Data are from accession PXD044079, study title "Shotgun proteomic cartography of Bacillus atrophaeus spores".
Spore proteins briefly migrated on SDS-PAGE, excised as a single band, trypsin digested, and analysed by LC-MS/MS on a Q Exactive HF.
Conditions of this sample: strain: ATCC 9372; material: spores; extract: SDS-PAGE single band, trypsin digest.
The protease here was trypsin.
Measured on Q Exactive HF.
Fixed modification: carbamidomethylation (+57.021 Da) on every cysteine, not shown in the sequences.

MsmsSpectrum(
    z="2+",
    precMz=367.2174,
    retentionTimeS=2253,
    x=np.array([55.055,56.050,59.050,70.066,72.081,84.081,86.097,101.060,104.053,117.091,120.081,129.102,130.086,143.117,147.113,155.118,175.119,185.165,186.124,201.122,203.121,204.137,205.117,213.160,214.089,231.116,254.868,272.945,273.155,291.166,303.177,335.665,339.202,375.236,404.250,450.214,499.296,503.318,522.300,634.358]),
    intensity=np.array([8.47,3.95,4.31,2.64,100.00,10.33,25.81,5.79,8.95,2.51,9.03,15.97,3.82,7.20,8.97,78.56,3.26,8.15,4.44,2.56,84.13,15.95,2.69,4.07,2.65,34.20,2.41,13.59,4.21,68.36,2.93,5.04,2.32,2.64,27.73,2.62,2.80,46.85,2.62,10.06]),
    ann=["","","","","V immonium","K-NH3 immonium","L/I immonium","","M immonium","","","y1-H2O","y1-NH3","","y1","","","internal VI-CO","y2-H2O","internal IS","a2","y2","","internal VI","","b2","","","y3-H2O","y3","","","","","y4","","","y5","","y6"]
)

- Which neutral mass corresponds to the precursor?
  Computed: 732.420 Da. Method: (m/z − 1.00728) × 2.

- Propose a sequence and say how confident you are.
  {"VMVISGK": "99%"}

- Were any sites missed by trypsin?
  None present.

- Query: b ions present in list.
  b2.

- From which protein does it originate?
  Large ribosomal subunit protein uL24 (rplX, A0ABM5M3N0), residues 9 to 15.

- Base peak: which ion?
  At m/z 72.081: V immonium, corresponding to the immonium ion of valine.